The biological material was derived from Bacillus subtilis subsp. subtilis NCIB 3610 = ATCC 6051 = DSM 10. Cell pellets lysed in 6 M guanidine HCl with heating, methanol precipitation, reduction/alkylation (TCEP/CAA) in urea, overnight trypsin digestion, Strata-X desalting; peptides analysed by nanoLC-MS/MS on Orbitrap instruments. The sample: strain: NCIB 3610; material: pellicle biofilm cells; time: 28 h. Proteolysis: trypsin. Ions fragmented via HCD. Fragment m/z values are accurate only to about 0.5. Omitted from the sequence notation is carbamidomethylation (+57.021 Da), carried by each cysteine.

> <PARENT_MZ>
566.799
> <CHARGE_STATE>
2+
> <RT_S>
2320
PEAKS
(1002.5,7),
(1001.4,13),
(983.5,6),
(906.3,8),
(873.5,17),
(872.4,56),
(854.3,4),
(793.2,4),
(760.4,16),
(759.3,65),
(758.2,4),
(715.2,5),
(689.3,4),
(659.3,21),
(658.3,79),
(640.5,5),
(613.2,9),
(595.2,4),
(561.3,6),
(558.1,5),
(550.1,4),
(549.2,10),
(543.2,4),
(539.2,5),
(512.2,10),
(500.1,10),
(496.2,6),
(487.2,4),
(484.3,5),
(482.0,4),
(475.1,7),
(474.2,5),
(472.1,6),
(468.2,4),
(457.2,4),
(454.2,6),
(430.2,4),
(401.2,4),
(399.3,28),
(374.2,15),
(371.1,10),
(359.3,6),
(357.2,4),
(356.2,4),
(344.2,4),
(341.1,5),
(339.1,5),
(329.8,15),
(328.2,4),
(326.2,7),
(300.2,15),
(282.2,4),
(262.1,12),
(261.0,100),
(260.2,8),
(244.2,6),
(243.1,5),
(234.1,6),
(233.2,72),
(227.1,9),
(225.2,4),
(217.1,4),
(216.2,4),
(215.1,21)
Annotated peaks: a2 at 233.2, y2 at 260.2, b2 at 261.0, y6^2 at 329.8, b3-H2O at 356.2, y3 at 359.3, y7-H2O^2 at 371.1, b3 at 374.2, y4 at 474.2, b4 at 475.1, y5-H2O at 543.2, y5 at 561.3, y6 at 658.3, b6 at 659.3, y7 at 759.3, y7+i at 760.4, y8 at 872.4, y8+i at 873.5, y9-H2O at 983.5, y9 at 1001.4, y9+i at 1002.5
Best match: MEITPSDVIK (0.99)
Molecular formula: C49H85N11O17S | Theoretical neutral mass: 1131.5846 Da | Protein match: Transaminase BacF (bacF, P39643) | Neutral mass: 1131.583 Da